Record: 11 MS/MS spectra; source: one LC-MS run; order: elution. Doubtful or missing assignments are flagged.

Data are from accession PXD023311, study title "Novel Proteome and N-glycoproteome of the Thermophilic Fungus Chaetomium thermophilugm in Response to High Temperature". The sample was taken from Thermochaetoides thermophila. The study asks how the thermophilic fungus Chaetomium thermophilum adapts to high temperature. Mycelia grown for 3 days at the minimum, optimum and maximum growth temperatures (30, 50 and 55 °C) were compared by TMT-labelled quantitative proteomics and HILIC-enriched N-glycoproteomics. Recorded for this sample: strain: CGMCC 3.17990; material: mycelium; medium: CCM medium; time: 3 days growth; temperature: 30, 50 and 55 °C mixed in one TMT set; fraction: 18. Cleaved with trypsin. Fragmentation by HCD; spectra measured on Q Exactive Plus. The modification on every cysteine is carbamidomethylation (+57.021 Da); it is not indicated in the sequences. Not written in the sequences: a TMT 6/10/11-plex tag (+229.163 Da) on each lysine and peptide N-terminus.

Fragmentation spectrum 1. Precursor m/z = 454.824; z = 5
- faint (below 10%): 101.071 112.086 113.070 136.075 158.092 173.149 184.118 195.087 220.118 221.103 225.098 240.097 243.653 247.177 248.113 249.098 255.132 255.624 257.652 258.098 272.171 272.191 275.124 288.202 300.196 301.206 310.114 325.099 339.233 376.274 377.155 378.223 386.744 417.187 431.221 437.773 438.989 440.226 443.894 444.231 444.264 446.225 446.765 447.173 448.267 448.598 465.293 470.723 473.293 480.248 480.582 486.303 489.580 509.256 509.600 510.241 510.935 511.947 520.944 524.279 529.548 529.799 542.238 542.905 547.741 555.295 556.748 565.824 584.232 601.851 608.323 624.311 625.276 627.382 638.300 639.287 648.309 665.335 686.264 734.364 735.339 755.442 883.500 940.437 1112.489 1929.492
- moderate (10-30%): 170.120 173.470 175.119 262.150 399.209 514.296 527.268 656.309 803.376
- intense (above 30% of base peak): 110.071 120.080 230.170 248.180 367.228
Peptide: HFLQQHHGDHFEQHSR as its M+1 isotope, 99%
PTMs: only the fixed ones | Backbone bonds with an ion: 14 of 15
Annotated peaks:
ion	m/z
y(1)	175.119
y(2)	262.150
y(3)	399.209
y(4)	527.268
y(5)	656.309
y(6)	803.376
y(7)	940.437
y(7)++	470.723
y(9)	1112.489
y(9)++	556.748
y(10)++	625.276
y(10)+++	417.187
b(1)	367.228
b(1)++	184.118
b(2)	514.296
b(2)++	257.652
b(3)	627.382
b(4)	755.442
b(4)++	378.223
b(5)	883.500
b(9)++	665.335
b(9)+++	443.894
b(10)+++	489.580
b(13)+++	624.311
y(1)-NH3	158.092
y(4)-H2O	509.256
y(4)-NH3	510.241
y(4)-H2O++	255.132
y(4)-NH3++	255.624
y(5)-H2O	638.300
y(5)-NH3	639.287
y(9)-H2O++	547.741
a(1)	339.233
a(2)	486.303
internal HG	195.087
internal HS	225.098
internal HH	275.124
internal HGD	310.114
internal HHGD	447.173
internal HFEQ	542.238
immonium Q	101.071
immonium H	110.071
immonium R-NH3	112.086
immonium F	120.080
tag ion	230.170
b(9)+++ isotope	444.231

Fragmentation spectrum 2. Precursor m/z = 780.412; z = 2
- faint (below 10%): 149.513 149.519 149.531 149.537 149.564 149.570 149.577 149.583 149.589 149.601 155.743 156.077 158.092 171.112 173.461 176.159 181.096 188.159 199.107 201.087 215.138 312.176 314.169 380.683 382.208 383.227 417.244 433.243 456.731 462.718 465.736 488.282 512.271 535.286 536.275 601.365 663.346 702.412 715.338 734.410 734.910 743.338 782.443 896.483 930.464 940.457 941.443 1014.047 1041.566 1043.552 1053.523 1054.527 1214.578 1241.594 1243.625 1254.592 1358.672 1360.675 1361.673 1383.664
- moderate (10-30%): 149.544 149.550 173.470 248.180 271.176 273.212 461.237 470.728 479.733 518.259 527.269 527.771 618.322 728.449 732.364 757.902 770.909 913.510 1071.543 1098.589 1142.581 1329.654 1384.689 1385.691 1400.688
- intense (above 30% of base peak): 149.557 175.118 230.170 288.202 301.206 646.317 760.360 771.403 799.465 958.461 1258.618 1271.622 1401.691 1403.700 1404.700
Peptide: ACGQNPTLAEIR as its M+1 isotope, 99%
PTMs: only the fixed ones | Backbone bonds with an ion: 11 of 11
Annotated peaks:
ion	m/z
y(1)	175.118
y(2)	288.202
y(3)	417.244
y(4)	488.282
y(5)	601.365
y(6)	702.412
y(7)	799.465
y(8)	913.510
y(9)	1041.566
y(10)	1098.589
y(11)	1258.618
b(1)	301.206
b(2)	461.237
b(3)	518.259
b(4)	646.317
b(5)	760.360
b(7)	958.461
b(8)	1071.543
b(9)	1142.581
b(10)	1271.622
y(1)-NH3	158.092
y(2)-NH3	271.176
y(7)-NH3	782.443
y(8)-NH3	896.483
y(11)-NH3	1241.594
b(5)-NH3	743.338
b(7)-H2O	940.457
b(8)-H2O	1053.523
b(10)-NH3	1254.592
a(1)	273.212
a(2)	433.243
a(4)	618.322
a(5)	732.364
a(7)	930.464
a(8)	1043.552
a(10)	1243.625
precursor-H2O++	770.909
precursor-NH3++	771.403
internal PT-CO	171.112
internal PT-H2O	181.096
internal PT	199.107
internal AE	201.087
internal TL	215.138
internal LAE	314.169
internal PTLA	383.227
internal PTLAE	512.271
tag ion	230.170
b(8)-H2O isotope	1054.527

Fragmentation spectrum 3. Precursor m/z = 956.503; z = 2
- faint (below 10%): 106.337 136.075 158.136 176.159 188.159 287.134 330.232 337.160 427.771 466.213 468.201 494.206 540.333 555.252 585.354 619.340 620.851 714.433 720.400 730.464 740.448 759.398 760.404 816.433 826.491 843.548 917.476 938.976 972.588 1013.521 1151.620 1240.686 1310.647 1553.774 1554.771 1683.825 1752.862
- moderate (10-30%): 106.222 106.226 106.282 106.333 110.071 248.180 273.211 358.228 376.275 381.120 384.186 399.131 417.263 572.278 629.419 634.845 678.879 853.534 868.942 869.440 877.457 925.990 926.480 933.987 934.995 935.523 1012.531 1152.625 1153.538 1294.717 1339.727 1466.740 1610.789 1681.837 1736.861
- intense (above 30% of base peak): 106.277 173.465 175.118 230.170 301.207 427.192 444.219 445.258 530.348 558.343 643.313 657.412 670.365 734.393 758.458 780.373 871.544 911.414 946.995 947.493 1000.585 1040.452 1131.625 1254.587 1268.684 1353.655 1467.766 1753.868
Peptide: AGSIVTIEMHAQPGDR as its M+1 isotope, 99%
PTMs: only the fixed ones | Backbone bonds with an ion: 13 of 15
Annotated peaks:
ion	m/z
y(1)	175.118
y(4)	444.219
y(5)	572.278
y(6)	643.313
y(7)	780.373
y(8)	911.414
y(9)	1040.452
y(10)	1153.538
y(11)	1254.587
y(12)	1353.655
y(13)	1466.740
y(14)	1553.774
y(15)	1610.789
b(1)	301.207
b(2)	358.228
b(3)	445.258
b(4)	558.343
b(5)	657.412
b(6)	758.458
b(7)	871.544
b(8)	1000.585
b(9)	1131.625
b(10)	1268.684
b(10)++	634.845
b(11)	1339.727
b(11)++	670.365
b(12)	1467.766
b(12)++	734.393
b(15)++	868.942
y(4)-NH3	427.192
y(5)-NH3	555.252
b(4)-H2O	540.333
b(6)-H2O	740.448
b(7)-H2O	853.534
a(1)	273.211
a(2)	330.232
a(3)	417.263
a(4)	530.348
a(5)	629.419
a(6)	730.464
a(7)	843.548
a(8)	972.588
a(10)	1240.686
precursor-H2O++	946.995
precursor-NH3++	947.493
internal HAQ	337.160
internal MHAQ	468.201
immonium H	110.071
tag ion	230.170
b(15)++ isotope	869.440
y(14) isotope	1554.771

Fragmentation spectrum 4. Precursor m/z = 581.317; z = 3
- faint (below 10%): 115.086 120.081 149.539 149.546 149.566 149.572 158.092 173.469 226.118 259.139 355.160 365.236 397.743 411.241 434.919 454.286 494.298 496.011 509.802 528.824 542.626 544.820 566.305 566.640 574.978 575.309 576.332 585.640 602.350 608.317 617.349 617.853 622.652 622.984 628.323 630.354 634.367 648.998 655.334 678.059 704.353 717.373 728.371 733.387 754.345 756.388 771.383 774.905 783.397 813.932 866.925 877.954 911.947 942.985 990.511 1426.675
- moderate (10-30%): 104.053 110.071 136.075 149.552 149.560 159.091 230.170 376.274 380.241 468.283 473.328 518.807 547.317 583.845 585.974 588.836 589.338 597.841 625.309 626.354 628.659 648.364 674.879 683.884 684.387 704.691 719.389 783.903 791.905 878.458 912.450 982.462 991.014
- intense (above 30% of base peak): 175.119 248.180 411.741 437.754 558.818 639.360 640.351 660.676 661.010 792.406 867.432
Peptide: GKDDLEYWTR as its M+1 isotope, 99%
PTMs: only the fixed ones | Backbone bonds with an ion: 7 of 9
Annotated peaks:
ion	m/z
y(1)	175.119
y(4)	625.309
y(5)	754.345
y(6)	867.432
y(7)	982.462
b(3)++	380.241
b(4)++	437.754
b(5)++	494.298
b(6)++	558.818
b(7)++	640.351
b(8)++	733.387
b(9)++	783.903
y(1)-NH3	158.092
y(2)-NH3	259.139
b(9)-H2O++	774.905
precursor-H2O+++	574.978
precursor-NH3+++	575.309
immonium Y	136.075
immonium W	159.091
tag ion	230.170

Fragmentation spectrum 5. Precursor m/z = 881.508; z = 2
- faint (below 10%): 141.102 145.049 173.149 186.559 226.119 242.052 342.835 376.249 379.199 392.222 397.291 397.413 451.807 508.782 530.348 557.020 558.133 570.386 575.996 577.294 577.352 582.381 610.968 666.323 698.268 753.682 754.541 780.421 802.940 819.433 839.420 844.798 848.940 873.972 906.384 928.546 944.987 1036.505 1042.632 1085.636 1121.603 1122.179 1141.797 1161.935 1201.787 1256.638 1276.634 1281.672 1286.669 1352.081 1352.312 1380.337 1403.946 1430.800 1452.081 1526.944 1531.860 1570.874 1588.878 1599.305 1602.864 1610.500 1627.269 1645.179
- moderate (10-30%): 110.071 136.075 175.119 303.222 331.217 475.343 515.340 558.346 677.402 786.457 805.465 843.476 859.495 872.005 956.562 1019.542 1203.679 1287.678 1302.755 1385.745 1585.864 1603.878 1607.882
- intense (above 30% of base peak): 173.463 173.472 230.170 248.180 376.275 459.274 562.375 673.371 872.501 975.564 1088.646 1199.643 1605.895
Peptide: TQVDLGIQDSVK as its M+1 isotope, 99%
PTMs: only the fixed ones | Backbone bonds with an ion: 11 of 11
Annotated peaks:
ion	m/z
y(1)	376.275
y(2)	475.343
y(3)	562.375
y(4)	677.402
y(5)	805.465
y(7)	975.564
y(8)	1088.646
y(9)	1203.679
y(10)	1302.755
y(11)	1430.800
b(1)	331.217
b(2)	459.274
b(3)	558.346
b(4)	673.371
b(5)	786.457
b(6)	843.476
b(7)	956.562
b(9)	1199.643
b(10)	1286.669
b(11)	1385.745
a(1)	303.222
a(3)	530.348
precursor-H2O++	872.005
precursor-NH3++	872.501
tag ion	230.170
b(10) isotope	1287.678

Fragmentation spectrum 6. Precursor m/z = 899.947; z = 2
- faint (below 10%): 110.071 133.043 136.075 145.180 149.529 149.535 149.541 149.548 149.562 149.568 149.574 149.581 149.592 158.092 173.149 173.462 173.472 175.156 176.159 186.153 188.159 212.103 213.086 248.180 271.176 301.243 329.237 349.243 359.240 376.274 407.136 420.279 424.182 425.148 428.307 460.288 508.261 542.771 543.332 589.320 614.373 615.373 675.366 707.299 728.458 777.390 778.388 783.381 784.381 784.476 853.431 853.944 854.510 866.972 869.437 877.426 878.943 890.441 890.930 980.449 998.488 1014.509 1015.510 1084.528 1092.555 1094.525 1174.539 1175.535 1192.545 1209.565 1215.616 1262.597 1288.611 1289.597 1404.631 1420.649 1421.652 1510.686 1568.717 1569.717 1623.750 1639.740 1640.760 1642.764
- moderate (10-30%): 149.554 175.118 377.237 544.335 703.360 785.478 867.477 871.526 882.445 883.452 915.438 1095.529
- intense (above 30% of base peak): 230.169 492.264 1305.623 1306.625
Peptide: FDPNPDVCYTALR as its M+2 isotope, 99%
PTMs: only the fixed ones | Backbone bonds with an ion: 10 of 12
Annotated peaks:
ion	m/z
y(1)	175.118
y(3)	359.240
y(4)	460.288
y(6)	783.381
y(7)	882.445
y(9)	1094.525
y(11)	1305.623
y(12)	1420.649
b(1)	377.237
b(2)	492.264
b(3)	589.320
b(4)	703.360
b(6)	915.438
b(7)	1014.509
b(8)	1174.539
y(1)-NH3	158.092
y(2)-NH3	271.176
y(8)-NH3	980.449
a(1)	349.243
a(4)	675.366
internal CYT-H2O	407.136
internal DPNP	424.182
internal CYT	425.148
immonium C(cam)	133.043
immonium Y	136.075
tag ion	230.169
y(6) isotope	784.381
y(7) isotope	883.452
b(7) isotope	1015.510
y(9) isotope	1095.529
b(8) isotope	1175.535
y(11) isotope	1306.625
y(12) isotope	1421.652

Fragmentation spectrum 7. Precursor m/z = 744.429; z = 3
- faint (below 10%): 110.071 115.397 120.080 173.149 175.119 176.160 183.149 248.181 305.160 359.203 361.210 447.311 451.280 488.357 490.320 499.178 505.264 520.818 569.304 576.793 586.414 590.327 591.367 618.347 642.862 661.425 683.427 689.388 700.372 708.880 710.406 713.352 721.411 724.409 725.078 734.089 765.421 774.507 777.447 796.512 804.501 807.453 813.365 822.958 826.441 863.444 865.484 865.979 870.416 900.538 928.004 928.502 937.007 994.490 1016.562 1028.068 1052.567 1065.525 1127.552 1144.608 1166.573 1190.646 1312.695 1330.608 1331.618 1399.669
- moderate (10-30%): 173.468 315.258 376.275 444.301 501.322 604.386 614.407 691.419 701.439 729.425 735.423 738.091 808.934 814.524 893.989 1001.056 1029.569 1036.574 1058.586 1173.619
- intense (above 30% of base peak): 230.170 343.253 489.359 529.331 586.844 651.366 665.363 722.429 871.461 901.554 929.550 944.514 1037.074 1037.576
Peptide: LTGISLDEDRPLSDLK as its M+1 isotope, 99%
PTMs: only the fixed ones | Backbone bonds with an ion: 15 of 15
Annotated peaks:
ion	m/z
y(1)	376.275
y(2)	489.359
y(3)	604.386
y(4)	691.419
y(5)	804.501
y(6)	901.554
y(6)++	451.280
y(7)++	529.331
y(8)++	586.844
y(9)++	651.366
y(10)++	708.880
y(11)++	765.421
y(12)++	808.934
y(13)++	865.484
y(14)++	893.989
y(15)++	944.514
b(1)	343.253
b(2)	444.301
b(3)	501.322
b(4)	614.407
b(5)	701.439
b(6)	814.524
b(7)	929.550
b(8)	1058.586
b(9)	1173.619
b(10)++	665.363
b(14)++	871.461
b(15)++	928.004
y(7)-NH3++	520.818
y(10)-NH3++	700.372
b(5)-H2O	683.427
b(6)-H2O	796.512
b(10)-NH3	1312.695
a(1)	315.258
a(4)	586.414
precursor-H2O+++	738.091
tag ion	230.170
y(13)++ isotope	865.979
b(15)++ isotope	928.502

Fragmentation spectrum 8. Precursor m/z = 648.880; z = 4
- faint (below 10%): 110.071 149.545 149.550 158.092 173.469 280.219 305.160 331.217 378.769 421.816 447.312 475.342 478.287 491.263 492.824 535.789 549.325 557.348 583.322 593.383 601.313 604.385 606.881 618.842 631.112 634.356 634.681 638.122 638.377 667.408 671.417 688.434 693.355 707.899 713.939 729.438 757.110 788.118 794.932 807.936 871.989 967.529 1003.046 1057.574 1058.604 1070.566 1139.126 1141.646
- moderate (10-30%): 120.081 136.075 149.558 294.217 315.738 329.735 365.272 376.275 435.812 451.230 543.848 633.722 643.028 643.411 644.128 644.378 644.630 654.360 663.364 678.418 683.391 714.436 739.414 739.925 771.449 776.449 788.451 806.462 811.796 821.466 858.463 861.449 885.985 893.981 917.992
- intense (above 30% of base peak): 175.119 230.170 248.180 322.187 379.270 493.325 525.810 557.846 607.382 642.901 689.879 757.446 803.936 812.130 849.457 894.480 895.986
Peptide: KAVIDEVAAADKLEEFR as its M+1 isotope, 99%
PTMs: only the fixed ones | Backbone bonds with an ion: 16 of 16
Annotated peaks:
ion	m/z
y(1)	175.119
y(2)	322.187
y(3)	451.230
y(5)	693.355
y(6)++	525.810
y(7)++	583.322
y(8)++	618.842
y(9)++	654.360
y(10)++	689.879
y(11)++	739.414
y(12)++	803.936
y(13)++	861.449
y(14)++	917.992
y(15)++	967.529
y(16)++	1003.046
b(1)++	294.217
b(2)++	329.735
b(3)++	379.270
b(4)++	435.812
b(5)++	493.325
b(6)++	557.846
b(7)++	607.382
b(8)++	642.901
b(9)++	678.418
b(10)++	713.939
b(11)++	771.449
b(12)+++	633.722
b(13)+++	671.417
b(14)+++	714.436
b(15)+++	757.446
b(16)+++	806.462
y(1)-NH3	158.092
y(2)-NH3	305.160
y(12)-H2O++	794.932
precursor-H2O++++	644.128
precursor-NH3++++	644.378
internal KLEE	729.438
immonium F	120.081
tag ion	230.170
precursor-NH3++++ isotope	644.630

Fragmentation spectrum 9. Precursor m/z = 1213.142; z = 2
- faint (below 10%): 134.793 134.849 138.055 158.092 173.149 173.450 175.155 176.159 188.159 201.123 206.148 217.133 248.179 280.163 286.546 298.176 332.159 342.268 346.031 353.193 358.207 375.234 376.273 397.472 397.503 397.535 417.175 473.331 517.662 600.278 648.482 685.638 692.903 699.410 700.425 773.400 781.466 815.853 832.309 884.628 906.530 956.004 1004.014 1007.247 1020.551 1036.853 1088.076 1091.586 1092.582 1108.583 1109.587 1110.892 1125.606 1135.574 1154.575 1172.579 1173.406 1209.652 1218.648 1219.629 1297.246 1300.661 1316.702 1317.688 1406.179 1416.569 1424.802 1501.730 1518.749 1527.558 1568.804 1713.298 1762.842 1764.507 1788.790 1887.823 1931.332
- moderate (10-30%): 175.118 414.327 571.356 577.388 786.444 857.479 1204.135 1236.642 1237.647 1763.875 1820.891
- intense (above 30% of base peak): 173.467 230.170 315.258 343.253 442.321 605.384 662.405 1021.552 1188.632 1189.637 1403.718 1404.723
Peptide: LVYGPFDSQPAYASQPVTVR as its M+1 isotope, 99%
PTMs: only the fixed ones | Backbone bonds with an ion: 16 of 19
Annotated peaks:
ion	m/z
y(1)	175.118
y(3)	375.234
y(5)	571.356
y(6)	699.410
y(7)	786.444
y(8)	857.479
y(9)	1020.551
y(10)	1091.586
y(11)	1188.632
y(12)	1316.702
y(13)	1403.718
y(14)	1518.749
b(1)	343.253
b(2)	442.321
b(3)	605.384
b(4)	662.405
b(6)	906.530
b(7)	1021.552
b(8)	1108.583
b(9)	1236.642
b(11)	1404.723
y(1)-NH3	158.092
y(3)-NH3	358.207
y(14)-NH3	1501.730
a(1)	315.258
a(2)	414.327
a(3)	577.388
internal VT	201.123
internal PVT-H2O	280.163
internal PVT	298.176
internal PAY	332.159
internal GPFD	417.175
tag ion	230.170
y(10) isotope	1092.582
b(8) isotope	1109.587
y(11) isotope	1189.637
b(9) isotope	1237.647

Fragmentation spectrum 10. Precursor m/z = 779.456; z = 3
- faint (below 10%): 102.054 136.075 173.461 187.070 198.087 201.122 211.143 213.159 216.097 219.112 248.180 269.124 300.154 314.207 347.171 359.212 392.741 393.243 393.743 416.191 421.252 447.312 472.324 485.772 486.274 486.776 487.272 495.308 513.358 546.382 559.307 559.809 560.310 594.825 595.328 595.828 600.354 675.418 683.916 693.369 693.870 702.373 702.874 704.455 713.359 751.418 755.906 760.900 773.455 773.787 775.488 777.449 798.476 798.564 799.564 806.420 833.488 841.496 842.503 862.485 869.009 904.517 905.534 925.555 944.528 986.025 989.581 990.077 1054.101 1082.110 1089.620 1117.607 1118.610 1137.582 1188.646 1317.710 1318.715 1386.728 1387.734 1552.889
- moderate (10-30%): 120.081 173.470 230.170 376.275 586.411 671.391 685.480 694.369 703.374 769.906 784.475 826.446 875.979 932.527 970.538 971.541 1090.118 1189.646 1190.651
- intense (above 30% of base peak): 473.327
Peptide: unidentified

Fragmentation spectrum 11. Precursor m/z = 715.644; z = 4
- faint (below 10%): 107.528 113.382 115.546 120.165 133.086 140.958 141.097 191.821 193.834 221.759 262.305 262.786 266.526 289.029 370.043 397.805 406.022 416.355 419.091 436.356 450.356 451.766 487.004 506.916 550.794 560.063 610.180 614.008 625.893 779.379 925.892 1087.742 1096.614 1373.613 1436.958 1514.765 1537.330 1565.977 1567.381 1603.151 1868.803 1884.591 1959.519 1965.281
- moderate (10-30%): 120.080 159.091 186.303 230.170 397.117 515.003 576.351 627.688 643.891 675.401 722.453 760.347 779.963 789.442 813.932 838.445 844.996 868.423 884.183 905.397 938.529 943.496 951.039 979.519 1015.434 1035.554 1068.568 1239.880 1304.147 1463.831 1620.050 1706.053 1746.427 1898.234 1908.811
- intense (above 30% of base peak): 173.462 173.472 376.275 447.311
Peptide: FAGAVNLALKDEEGFDFEAK as its M+1 isotope, 99%
PTMs: only the fixed ones | Backbone bonds with an ion: 10 of 19
Annotated peaks:
ion	m/z
y(1)	376.275
y(2)	447.311
y(3)	576.351
y(5)	838.445
y(12)++	943.496
y(14)++	1035.554
b(5)	675.401
b(6)	789.442
b(10)++	722.453
b(11)++	779.963
b(16)++	1068.568
immonium F	120.080
tag ion	230.170